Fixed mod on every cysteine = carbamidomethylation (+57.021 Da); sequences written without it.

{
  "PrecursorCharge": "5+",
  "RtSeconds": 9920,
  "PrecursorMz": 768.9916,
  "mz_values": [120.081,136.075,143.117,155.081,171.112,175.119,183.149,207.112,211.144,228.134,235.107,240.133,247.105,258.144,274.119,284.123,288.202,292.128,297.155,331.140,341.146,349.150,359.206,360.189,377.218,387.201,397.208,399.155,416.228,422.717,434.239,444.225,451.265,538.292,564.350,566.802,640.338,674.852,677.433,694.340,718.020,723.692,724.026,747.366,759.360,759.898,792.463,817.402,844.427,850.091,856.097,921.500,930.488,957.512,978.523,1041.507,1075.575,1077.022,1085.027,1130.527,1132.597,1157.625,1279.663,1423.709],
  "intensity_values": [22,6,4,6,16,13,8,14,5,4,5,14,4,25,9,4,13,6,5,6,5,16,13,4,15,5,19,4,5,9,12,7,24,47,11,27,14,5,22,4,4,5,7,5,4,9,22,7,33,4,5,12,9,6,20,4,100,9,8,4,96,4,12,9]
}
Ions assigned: 120.081 = immonium F, 136.075 = immonium Y, 143.117 = internal-IG-CO, 155.081 = internal-GP, 171.112 = internal-IG, 175.119 = y(1)+, 207.112 = internal-SF-CO, 235.107 = internal-SF, 240.133 = internal-IGS-H2O, 258.144 = internal-IGS, 274.119 = internal-GSF-H2O, 284.123 = internal-PEG, 288.202 = y(2)+, 292.128 = internal-GSF, 341.146 = b(3)-H2O+, 349.150 = internal-GSFG, 434.239 = y(3)-NH3+, 451.265 = y(3)+, 538.292 = y(9)++, 564.350 = y(4)+, 566.802 = y(10)++, 640.338 = y(11)++, 674.852 = y(12)-H2O++, 677.433 = y(5)+, 694.340 = b(12)++, 759.898 = y(14)-H2O++, 792.463 = y(6)+, 921.500 = y(7)+, 978.523 = y(8)+, 1075.575 = y(9)+, 1132.597 = y(10)+, 1279.663 = y(11)+, 1423.709 = y(13)+
Interpretation: TQEYPEGRDVIVIGN[Deamidated]DITFRIGSFGPGEDLLYLR
How sure: 0.55
Also possible: TQEYPEGRDVIVIGNDITFRIGSFGPGEDLLYLR isolated at M+1 (prob. 0.30)
Deamidation and a 13C precursor both add about 1 Da.
Protein's organism: Homo sapiens

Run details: The sample analysed here came from Homo sapiens. Recorded for this sample: material: breast tumour tissue (FFPE) spiked with super-SILAC mix. Peptides were produced with trypsin as the protease. Fragmentation: HCD.